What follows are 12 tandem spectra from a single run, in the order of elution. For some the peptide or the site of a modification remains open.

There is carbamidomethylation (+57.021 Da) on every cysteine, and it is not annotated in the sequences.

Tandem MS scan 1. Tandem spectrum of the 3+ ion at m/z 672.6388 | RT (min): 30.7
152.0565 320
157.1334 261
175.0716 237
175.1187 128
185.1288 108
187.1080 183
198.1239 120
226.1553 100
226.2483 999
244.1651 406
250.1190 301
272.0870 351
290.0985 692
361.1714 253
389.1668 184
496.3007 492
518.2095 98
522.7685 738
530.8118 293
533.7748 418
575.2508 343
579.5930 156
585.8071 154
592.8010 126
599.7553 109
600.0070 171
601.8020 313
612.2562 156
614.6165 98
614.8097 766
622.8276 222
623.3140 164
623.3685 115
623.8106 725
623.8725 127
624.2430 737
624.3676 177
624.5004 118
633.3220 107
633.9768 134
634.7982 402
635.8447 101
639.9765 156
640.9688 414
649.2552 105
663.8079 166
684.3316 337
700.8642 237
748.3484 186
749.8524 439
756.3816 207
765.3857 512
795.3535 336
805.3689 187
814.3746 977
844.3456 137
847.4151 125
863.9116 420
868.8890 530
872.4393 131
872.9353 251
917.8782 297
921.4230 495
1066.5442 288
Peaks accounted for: y2 +PK at 244.1651, y11^2+ at 634.7982, y12^2+ +V at 684.3316, y13^2+ +M at 749.8524, y14^2+ +E at 814.3746, y15^2+ +V at 863.9116, y16^2+ +D at 921.4230, y16^3+ at 614.6165, b2 +SS at 175.0716, b3 +D at 290.0985, b4 +V at 389.1668, b5 +E at 518.2095, b6 +M at 649.2552, y2-18 at 226.1553, y11-98^2+ at 585.8071, y13-98^2+ at 700.8642, y14-98^2+ at 765.3857, y14-18^2+ at 805.3689, y16-98^2+ at 872.4393, b3-18 at 272.0870, a4 at 361.1714, prec-98^3+ at 639.9765, y16-98^2+ iso1 at 872.9353
Peptide candidates:
- SSDVEMVDAEKS(ph)SAKQPK: 0.55
- SSDVEMVDAEKSS(ph)AKQPK: 0.35
Positional isomers that this scan does not fully resolve.

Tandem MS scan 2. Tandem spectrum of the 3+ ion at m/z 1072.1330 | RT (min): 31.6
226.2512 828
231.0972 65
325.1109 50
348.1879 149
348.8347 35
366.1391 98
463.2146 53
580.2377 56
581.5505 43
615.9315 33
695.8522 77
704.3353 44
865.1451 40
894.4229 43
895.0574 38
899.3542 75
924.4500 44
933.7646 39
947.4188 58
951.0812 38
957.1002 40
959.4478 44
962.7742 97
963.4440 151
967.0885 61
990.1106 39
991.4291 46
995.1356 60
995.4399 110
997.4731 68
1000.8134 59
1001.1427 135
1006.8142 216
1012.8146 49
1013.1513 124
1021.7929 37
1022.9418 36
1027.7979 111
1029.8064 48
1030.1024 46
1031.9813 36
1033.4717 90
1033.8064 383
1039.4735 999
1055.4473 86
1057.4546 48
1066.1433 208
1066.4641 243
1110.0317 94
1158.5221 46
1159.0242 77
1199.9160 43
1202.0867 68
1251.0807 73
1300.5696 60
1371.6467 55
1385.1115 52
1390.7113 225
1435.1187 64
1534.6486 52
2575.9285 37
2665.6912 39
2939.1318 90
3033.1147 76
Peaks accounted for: y3 +SNK at 348.1879, y4 +D at 463.2146, y8 at 899.3542, y9 +R at 1055.4473, y29^3+ at 995.4399, b2 +TE at 231.0972, b14^2+ at 704.3353, b23^2+ at 1158.5221, b30^2+ at 1534.6486, y24-98^2+ at 1251.0807, y27-98^2+ at 1371.6467, b28-98^2+ at 1385.1115, prec-98^3+ at 1039.4735, prec-17^3+ at 1066.4641, b23^2+ iso1 at 1159.0242
Peptide candidates:
- TESGPGSPSHLSNRPSSGGS(ph)VTRPS(ph)TADSNK: 0.20
- TESGPGSPSHLSNRPSS(ph)GGSVTRPS(ph)TADSNK: 0.15
- TESGPGSPSHLSNRPS(ph)SGGSVTRPS(ph)TADSNK: 0.15
- TESGPGSPSHLSNRPSSGGS(ph)VTRPST(ph)ADSNK: 0.10
- something else: 0.40
Positional isomers that this scan does not fully resolve.

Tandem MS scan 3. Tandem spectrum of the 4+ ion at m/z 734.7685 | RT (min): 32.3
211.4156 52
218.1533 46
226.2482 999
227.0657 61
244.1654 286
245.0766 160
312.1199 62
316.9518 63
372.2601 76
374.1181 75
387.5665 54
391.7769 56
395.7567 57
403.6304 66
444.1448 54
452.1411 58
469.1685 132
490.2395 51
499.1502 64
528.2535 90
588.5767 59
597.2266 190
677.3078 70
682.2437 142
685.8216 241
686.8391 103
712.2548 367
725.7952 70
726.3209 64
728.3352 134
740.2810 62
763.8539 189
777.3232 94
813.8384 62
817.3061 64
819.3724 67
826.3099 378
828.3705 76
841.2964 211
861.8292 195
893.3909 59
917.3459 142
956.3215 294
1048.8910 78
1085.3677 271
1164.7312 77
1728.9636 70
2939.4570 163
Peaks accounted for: y2 +PK at 244.1654, y3 +K at 372.2601, y12^2+ at 740.2810, y14^2+ +GD at 826.3099, y15^2+ +A at 861.8292, b4 at 469.1685, b5 +Q at 597.2266, b6 +D at 712.2548, b7 +E at 841.2964, b8 +D at 956.3215, b9 +E at 1085.3677, y14-98^2+ at 777.3232, y14-18^2+ at 817.3061, y16-18^2+ at 917.3459, DE-18 internal at 227.0657, DE internal at 245.0766, EDE internal at 374.1181
Peptide candidates:
- HTDDQDEDEEAGDDIDTS(ph)S(ph)EEAKPK: 0.45
- HTDDQDEDEEAGDDIDT(ph)S(ph)SEEAKPK: 0.20
- HTDDQDEDEEAGDDIDT(ph)SS(ph)EEAKPK: 0.20
Positional isomers that this scan does not fully resolve.

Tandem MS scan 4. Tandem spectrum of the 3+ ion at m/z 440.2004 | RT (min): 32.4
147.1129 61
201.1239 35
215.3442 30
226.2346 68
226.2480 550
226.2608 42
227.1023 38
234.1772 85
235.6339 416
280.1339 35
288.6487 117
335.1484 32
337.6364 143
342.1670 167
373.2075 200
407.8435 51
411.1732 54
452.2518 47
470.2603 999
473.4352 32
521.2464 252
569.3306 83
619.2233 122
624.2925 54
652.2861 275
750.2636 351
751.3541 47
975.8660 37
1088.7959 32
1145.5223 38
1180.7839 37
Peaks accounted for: y1 +K at 147.1129, y3 +PE at 373.2075, y4 +P at 470.2603, y4^2+ at 235.6339, y5 +V at 569.3306, b6 at 619.2233, b7 +M at 750.2636, y4-18 at 452.2518, b6-98 at 521.2464, b7-98 at 652.2861, b8-98 at 751.3541, PE internal at 227.1023
Peptide candidates:
- S(ph)VHGSAMVPPEK: 0.60
- SVHGS(ph)AMVPPEK: 0.30
Positional isomers that this scan does not fully resolve.
Taxon: Arabidopsis thaliana

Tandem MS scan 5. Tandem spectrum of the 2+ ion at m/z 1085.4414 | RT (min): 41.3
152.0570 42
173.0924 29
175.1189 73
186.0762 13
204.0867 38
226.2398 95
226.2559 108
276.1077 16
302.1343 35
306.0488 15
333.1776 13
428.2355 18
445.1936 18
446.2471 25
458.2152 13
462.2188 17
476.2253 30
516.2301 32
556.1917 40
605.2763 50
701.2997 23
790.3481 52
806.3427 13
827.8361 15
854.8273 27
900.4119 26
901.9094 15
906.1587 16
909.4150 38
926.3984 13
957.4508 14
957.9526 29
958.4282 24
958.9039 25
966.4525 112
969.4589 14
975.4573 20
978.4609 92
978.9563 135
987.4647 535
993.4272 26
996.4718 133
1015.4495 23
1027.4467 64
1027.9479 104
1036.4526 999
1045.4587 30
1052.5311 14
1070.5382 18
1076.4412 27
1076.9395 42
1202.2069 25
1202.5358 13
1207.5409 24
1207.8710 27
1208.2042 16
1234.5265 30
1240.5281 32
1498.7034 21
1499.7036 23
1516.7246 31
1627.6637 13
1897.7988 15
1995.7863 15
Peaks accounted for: y1 +R at 175.1189, y3 +RD at 446.2471, y11 at 1070.5382, y15 at 1516.7246, b18 at 1995.7863, y3-18 at 428.2355, y10-17 at 996.4718, y11-18 at 1052.5311, y15-18 at 1498.7034, y15-17 at 1499.7036, b4-98 at 556.1917, b18-98 at 1897.7988, prec-98^2+ at 1036.4526, prec-18^2+ at 1076.4412, prec-17^2+ at 1076.9395
Peptide candidates:
- RS(ph)YS(ph)PGYEGAAAAAPDRDR: 0.50
- RSY(ph)S(ph)PGYEGAAAAAPDRDR: 0.10
- something else: 0.40
Positional isomers that this scan does not fully resolve.

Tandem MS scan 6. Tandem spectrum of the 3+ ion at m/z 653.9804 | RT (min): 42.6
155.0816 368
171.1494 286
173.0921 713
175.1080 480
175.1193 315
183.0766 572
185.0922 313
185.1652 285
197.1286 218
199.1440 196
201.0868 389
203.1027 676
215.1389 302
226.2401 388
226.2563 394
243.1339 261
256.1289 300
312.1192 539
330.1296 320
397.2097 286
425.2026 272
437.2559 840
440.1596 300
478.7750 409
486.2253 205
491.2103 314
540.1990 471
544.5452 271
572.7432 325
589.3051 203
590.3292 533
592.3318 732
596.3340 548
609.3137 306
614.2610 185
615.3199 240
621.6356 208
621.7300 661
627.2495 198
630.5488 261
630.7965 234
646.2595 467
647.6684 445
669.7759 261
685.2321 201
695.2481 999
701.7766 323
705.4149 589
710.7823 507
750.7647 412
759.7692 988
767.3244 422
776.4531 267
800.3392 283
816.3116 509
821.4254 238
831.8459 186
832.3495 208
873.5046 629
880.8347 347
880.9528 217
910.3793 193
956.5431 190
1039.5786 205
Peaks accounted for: y6 at 592.3318, y7 +I at 705.4149, y8 +A at 776.4531, y9 +P at 873.5046, y9^2+ at 437.2559, b2 +TT at 203.1027, y10-98 at 956.5431, y10-98^2+ at 478.7750, y19-98^2+ at 880.9528, b2-18 at 185.0922, b3-18 at 256.1289, a2 at 175.1080
Peptide candidates:
- TTATNTGGTTT(ph)PAITTTAAK: 0.75
- TTATNT(ph)GGTTTPAITTTAAK: 0.05
- something else: 0.20
Positional isomers that this scan does not fully resolve.

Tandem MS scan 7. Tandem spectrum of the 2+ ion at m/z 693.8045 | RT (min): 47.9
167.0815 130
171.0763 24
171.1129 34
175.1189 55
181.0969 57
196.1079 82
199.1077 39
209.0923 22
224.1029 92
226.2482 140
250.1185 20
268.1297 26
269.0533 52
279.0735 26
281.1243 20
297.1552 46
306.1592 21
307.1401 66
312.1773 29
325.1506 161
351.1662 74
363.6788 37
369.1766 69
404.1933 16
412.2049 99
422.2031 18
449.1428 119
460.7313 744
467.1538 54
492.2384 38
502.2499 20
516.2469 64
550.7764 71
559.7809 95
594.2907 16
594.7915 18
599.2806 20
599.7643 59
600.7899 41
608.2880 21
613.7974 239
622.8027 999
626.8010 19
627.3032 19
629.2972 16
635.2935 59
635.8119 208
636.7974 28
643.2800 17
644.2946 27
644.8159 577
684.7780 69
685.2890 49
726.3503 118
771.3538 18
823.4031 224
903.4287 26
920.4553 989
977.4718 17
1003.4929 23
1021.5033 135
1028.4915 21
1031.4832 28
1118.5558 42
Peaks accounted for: y1 +R at 175.1189, y2 +M at 306.1592, y3 +W at 492.2384, y4 +H at 629.2972, y5 +P at 726.3503, y5^2+ at 363.6788, y6 +P at 823.4031, y6^2+ at 412.2049, y7 +P at 920.4553, y7^2+ at 460.7313, y8 +T at 1021.5033, y9 +P at 1118.5558, y9^2+ at 559.7809, y10^2+ +S(ph) at 643.2800, b2 +TS(ph) at 269.0533, b4 +PT at 467.1538, y7-17 at 903.4287, y8-18 at 1003.4929, y8-18^2+ at 502.2499, y9-18^2+ at 550.7764, y10-98^2+ at 594.2907, b2-98 at 171.0763, b3-98 at 268.1297, b4-98 at 369.1766, b4-18 at 449.1428, prec-98^2+ at 644.8159, prec-17^2+ at 685.2890, PT-28 internal at 171.1129, PT-18 internal at 181.0969, PT internal at 199.1077, y10-98^2+ iso1 at 594.7915
Peptide candidates:
- TS(ph)PTPPPHWMR: 0.98

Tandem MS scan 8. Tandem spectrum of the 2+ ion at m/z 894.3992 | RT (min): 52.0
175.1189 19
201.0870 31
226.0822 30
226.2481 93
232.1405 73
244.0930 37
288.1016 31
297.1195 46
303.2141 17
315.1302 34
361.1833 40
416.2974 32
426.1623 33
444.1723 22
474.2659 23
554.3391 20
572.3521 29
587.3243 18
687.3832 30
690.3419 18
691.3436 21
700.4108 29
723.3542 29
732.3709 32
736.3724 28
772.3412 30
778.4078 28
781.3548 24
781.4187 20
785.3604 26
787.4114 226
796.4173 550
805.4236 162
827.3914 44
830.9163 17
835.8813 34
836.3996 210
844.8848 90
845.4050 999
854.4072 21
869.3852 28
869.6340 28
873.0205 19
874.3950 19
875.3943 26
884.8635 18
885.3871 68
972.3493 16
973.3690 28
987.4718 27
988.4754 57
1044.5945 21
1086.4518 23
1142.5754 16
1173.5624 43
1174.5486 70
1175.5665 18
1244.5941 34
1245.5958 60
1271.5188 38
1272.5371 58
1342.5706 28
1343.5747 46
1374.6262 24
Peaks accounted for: y2 +RK at 303.2141, y3 +L at 416.2974, y12^2+ at 785.3604, y5-98 at 572.3521, y6-98 at 700.4108, y6-17 at 781.3548, y9-98 at 1142.5754, y12-98^2+ at 736.3724, b3-18 at 288.1016, b8-17 at 973.3690, b13-98^2+ at 772.3412, prec-98^2+ at 845.4050, prec-18^2+ at 885.3871
Peptide candidates:
- MSSIES(ph)FKQSS(ph)LRK: 0.30
- MSS(ph)IESFKQSS(ph)LRK: 0.25
- MSSIES(ph)FKQS(ph)SLRK: 0.20
- MSS(ph)IESFKQS(ph)SLRK: 0.15
Positional isomers that this scan does not fully resolve.

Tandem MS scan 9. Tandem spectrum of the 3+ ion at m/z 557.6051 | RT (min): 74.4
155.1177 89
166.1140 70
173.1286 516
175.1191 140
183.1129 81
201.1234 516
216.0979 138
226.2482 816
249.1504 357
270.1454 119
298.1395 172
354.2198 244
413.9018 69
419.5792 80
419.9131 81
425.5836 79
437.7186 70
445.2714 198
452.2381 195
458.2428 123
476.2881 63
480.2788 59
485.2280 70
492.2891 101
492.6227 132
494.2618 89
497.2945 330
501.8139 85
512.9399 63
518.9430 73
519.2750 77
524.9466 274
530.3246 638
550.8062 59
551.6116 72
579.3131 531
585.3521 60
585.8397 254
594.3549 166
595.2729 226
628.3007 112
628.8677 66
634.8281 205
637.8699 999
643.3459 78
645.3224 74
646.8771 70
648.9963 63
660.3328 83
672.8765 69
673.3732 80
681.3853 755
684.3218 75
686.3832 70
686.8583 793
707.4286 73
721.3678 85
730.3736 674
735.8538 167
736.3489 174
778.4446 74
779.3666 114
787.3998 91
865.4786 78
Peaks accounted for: y1 +R at 175.1191, y2^2+ +R at 166.1140, y4 +PS(ph) at 595.2729, y4^2+ at 298.1395, y10^2+ at 628.3007, y12^2+ +SQ at 735.8538, y13^2+ +S at 779.3666, b2 +LS at 201.1234, y4-98 at 497.2945, y4-98^2+ at 249.1504, y6-98 at 707.4286, y6-18 at 787.3998, y6-98^2+ at 354.2198, y7-98^2+ at 437.7186, y8-98^2+ at 494.2618, y9-98^2+ at 550.8062, y10-98^2+ at 579.3131, y11-98^2+ at 643.3459, y12-98^2+ at 686.8583, y13-98^2+ at 730.3736, b2-18 at 183.1129, b3-18 at 270.1454, b9-98 at 865.4786, a2 at 173.1286, prec-98^3+ at 524.9466, SQ internal at 216.0979, y12^2+ iso1 at 736.3489
Peptide candidates:
- LSSQGLLS(ph)PIPS(ph)RR: 0.99

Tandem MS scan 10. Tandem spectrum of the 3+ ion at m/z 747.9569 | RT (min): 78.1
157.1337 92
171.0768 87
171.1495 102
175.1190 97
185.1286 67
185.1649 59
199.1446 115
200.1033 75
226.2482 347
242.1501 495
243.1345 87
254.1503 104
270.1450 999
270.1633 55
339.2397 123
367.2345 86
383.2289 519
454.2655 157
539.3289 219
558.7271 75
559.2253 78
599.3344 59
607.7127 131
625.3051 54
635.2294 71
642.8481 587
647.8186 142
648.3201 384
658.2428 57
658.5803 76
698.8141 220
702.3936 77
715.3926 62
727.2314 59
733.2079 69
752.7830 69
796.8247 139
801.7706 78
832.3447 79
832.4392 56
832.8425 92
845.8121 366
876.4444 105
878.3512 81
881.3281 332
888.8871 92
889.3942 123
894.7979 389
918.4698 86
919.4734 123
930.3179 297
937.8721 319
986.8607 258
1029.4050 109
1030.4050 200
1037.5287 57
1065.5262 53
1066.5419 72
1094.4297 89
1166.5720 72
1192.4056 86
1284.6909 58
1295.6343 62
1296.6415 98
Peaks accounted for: y1 +R at 175.1190, y5 at 733.2079, y10 at 1192.4056, y13^2+ +CSY at 801.7706, y15^2+ +GE at 894.7979, y16^2+ +A at 930.3179, y17^2+ +L at 986.8607, y17^3+ at 658.2428, b2 +(ac)-AG at 171.0768, b3 +V at 270.1450, b4 +L at 383.2289, b5 +A at 454.2655, y5-98 at 635.2294, y8-98 at 878.3512, y10-98 at 1094.4297, y13-98^2+ at 752.7830, y15-98^2+ at 845.8121, y16-98^2+ at 881.3281, y17-98^2+ at 937.8721, a3 at 242.1501, LA-28 internal at 157.1337, LA internal at 185.1286, y17^3+ iso1 at 658.5803
Peptide candidates:
- (ac)-AGVLAGECSYSESGVS(ph)S(ph)HSR: 0.40
- (ac)-AGVLAGECSYSESGVS(ph)SHS(ph)R: 0.25
- (ac)-AGVLAGECSYSESGVSS(ph)HS(ph)R: 0.20
Positional isomers that this scan does not fully resolve.

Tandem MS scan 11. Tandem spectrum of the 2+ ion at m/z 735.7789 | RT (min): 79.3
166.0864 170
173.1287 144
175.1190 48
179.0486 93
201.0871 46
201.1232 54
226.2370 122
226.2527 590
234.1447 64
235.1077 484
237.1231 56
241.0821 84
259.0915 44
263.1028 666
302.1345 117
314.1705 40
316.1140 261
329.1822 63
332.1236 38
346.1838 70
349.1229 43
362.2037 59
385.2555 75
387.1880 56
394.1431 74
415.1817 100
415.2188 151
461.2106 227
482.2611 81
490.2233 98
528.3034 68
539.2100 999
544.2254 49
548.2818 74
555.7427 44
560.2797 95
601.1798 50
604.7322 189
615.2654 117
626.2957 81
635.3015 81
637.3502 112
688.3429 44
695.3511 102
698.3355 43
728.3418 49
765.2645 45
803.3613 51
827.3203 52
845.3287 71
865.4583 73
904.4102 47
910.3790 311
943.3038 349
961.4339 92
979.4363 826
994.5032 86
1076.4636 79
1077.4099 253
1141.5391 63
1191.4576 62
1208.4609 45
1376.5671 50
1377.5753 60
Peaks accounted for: y4 at 482.2611, y6 +TD at 698.3355, y9 +PS(ph)D at 1077.4099, y9^2+ at 539.2100, y10 +M at 1208.4609, y10^2+ at 604.7322, b2 +DF at 263.1028, b3 +M at 394.1431, y9-98 at 979.4363, y9-98^2+ at 490.2233, y10-98^2+ at 555.7427, a2 at 235.1077
Peptide candidates:
- DFMPS(ph)DTDFSTK: 0.85
- something else: 0.15

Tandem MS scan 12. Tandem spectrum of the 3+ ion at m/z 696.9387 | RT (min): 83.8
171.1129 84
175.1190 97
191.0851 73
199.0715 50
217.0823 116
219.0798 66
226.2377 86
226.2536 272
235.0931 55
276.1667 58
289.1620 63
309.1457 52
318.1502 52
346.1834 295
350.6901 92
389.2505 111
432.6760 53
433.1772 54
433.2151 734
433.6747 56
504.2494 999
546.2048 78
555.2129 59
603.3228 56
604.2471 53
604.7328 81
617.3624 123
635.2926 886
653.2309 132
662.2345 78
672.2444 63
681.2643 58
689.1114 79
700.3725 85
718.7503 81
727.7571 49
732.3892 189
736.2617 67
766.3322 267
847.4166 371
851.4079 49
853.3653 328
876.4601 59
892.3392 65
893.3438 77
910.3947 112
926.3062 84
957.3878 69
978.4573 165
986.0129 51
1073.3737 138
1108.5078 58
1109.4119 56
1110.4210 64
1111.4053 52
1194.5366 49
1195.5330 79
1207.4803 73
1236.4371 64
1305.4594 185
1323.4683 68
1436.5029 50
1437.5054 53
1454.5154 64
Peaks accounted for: y1 +R at 175.1190, y3 +GG at 289.1620, y4 +G at 346.1834, y5 +S at 433.2151, y6 +A at 504.2494, y7 +M at 635.2926, y7^2+ at 318.1502, y8 +M at 766.3322, y9 +S at 853.3653, b8 at 926.3062, b9 +F at 1073.3737, b10 +Y at 1236.4371, b11 +S at 1323.4683, b11^2+ at 662.2345, b12 +M at 1454.5154, b12^2+ at 727.7571, y7-18^2+ at 309.1457, b11-18 at 1305.4594, b11-18^2+ at 653.2309, b12-18 at 1436.5029, b12-18^2+ at 718.7503, SM-28 internal at 191.0851, TD-18 internal at 199.0715, TD internal at 217.0823, SM internal at 219.0798, b12-18 iso1 at 1437.5054
Peptide candidates:
- GSS(ph)FNHTDFYSMMASGGGR: 0.40
- GS(ph)SFNHTDFYSMMASGGGR: 0.35
- GSSFNHT(ph)DFYSMMASGGGR: 0.20
Positional isomers that this scan does not fully resolve.

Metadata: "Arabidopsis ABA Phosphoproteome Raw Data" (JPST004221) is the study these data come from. This sample is of Arabidopsis thaliana origin. Experimental condition: strain: Col-0; genotype: wild type; material: root; treatment: abscisic acid (ABA); dose: 50 µM; time: 0 min; extract: phosphopeptide enrichment (HAMMOC). The digest was prepared with trypsin. How were the spectra acquired? On Q Exactive, using HCD.